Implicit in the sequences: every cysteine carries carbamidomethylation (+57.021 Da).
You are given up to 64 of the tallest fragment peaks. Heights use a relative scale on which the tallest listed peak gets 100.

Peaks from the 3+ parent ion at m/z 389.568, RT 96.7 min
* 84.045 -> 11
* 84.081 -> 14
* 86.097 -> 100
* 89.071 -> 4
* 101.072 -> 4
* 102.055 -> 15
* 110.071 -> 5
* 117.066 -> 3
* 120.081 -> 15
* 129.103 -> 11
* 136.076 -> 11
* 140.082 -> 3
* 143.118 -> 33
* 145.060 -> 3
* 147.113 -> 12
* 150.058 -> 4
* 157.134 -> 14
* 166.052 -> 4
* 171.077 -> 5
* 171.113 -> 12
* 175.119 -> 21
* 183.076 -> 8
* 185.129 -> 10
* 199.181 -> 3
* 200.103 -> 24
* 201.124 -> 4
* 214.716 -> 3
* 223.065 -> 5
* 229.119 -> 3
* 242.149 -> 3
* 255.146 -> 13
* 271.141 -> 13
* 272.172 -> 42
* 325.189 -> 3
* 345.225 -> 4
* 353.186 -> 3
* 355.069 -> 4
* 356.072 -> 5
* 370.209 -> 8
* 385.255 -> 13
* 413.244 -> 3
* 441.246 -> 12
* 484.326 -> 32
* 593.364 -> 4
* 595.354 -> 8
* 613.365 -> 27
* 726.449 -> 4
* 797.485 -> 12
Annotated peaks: 84.045 [imm E-H2O], 86.097 [imm L/I], 101.072 [imm Q], 102.055 [imm E], 143.118 [a2], 157.134 [int. AL-CO], 171.113 [b2], 175.119 [y1], 185.129 [int. AL], 200.103 [int. AQ], 201.124 [int. EV-CO], 229.119 [int. EV], 242.149 [b3], 255.146 [y2-NH3], 271.141 [int. AQA], 272.172 [y2], 353.186 [b4-NH3], 370.209 [b4], 385.255 [y3], 441.246 [b5], 484.326 [y4], 595.354 [y5-H2O], 613.365 [y5], 726.449 [y6], 797.485 [y7]
Peptide matches:
* AVAQALEVIPR | confident
Matched intensity: 76%
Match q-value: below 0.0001
Taxon: Mus musculus
Neutral mass: 1165.682 Da

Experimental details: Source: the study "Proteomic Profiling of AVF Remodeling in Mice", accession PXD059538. Organism: Mus musculus. Sample conditions: material: inferior vena cava tissue; time: postoperative day 7. Digest: trypsin. Data were collected on Q Exactive HF.